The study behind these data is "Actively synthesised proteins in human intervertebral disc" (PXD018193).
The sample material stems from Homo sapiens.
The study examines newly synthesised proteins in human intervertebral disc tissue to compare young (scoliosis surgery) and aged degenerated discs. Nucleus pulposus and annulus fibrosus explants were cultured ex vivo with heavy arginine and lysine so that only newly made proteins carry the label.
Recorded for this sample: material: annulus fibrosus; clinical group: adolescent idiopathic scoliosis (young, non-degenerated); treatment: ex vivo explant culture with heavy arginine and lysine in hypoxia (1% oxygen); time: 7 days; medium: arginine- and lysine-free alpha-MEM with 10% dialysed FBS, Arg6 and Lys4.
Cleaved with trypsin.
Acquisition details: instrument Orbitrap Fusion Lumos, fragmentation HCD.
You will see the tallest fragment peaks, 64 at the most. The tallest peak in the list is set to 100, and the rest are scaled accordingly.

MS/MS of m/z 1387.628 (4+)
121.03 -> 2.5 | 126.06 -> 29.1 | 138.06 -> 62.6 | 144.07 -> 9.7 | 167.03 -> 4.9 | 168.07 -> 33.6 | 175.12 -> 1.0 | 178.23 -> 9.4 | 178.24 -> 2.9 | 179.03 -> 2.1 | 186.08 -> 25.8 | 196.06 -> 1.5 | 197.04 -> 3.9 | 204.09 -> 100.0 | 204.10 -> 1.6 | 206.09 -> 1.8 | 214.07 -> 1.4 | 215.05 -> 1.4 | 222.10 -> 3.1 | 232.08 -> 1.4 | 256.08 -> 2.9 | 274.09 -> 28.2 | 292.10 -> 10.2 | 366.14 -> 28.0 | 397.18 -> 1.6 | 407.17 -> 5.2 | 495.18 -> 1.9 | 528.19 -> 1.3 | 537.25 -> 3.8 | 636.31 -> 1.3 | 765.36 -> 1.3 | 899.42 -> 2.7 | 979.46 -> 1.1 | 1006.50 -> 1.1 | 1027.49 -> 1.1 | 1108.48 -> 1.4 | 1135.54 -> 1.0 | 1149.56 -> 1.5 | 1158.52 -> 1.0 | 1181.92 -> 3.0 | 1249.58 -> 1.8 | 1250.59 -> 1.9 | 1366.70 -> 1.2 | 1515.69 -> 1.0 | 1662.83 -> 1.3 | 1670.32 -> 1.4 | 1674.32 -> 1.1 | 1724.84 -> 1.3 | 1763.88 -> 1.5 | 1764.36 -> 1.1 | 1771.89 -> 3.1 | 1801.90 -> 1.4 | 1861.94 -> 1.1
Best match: VPNNALEGLENLTALYLQHNEIQEVGSSMR, glycosylated (about 2206 Da of glycan, composition uncertain), taking the precursor as the M+2 isotope peak
Estimated confidence: very likely, 90%
Could also be: none found
Precursor neutral mass: 5546.483 Da
Peak assignments: {"HexNAc fragment": 138.06, "HexNAc fragment": 144.07, "HexNAc-2H2O": 168.07, "y(1)": 175.12, "HexNAc-H2O": 186.08, "HexNAc": 204.09, "NeuAc-H2O": 274.09, "NeuAc": 292.10, "HexHexNAc": 366.14, "internal-PNNA": 397.18, "Hex2HexNAc": 528.19, "y(5)": 537.25, "y(6)": 636.31, "y(7)": 765.36, "y(9)": 1006.50, "y(10)": 1135.54, "y(11)": 1249.58, "y(11) 13C": 1250.59, "Y0++": 1670.32, "Y1++": 1771.89}